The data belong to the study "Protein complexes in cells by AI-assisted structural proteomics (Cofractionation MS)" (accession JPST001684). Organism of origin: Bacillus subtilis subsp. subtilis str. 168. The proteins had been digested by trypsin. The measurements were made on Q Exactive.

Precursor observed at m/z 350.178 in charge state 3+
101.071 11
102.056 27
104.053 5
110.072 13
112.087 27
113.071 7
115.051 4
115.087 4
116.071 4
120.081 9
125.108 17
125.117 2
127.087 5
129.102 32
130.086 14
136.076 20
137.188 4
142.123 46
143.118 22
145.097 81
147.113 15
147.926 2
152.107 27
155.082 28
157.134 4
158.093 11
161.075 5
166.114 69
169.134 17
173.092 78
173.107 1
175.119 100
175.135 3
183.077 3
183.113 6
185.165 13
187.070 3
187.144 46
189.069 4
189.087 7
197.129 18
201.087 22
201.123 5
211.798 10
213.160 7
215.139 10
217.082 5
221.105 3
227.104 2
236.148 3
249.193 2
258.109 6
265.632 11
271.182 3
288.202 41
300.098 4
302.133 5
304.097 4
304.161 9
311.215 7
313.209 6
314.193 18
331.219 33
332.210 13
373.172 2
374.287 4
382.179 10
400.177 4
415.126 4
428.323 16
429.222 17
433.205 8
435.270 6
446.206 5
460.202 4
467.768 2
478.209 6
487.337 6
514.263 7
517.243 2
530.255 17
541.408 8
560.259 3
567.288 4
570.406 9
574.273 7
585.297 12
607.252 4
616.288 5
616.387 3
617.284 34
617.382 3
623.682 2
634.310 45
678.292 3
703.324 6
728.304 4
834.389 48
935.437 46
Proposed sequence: LTAEGMDRR
Chance of being right: 99%
Calculated mass: 1047.5131 Da
Intensity explained: 42%
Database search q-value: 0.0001
Source protein: Probable oxidoreductase YoaE (yoaE, C0SP82)
Order not fixed by the main ion series: G5-D7
Annotation:
102.056 → imm E
104.053 → imm M
112.087 → imm R-NH3
158.093 → y1-NH3
166.114 → y2²⁺
175.119 → y1
187.144 → a2
197.129 → b2-H2O
215.139 → b2
258.109 → internal-AEG
302.133 → internal-TAE
304.097 → internal-GMD
313.209 → y2-H2O
314.193 → y2-NH3
331.219 → y2
373.172 → y6-H2O²⁺
382.179 → y6²⁺
429.222 → y3-NH3
560.259 → y4-NH3
617.284 → y5-NH3
634.310 → y5
834.389 → y7
935.437 → y8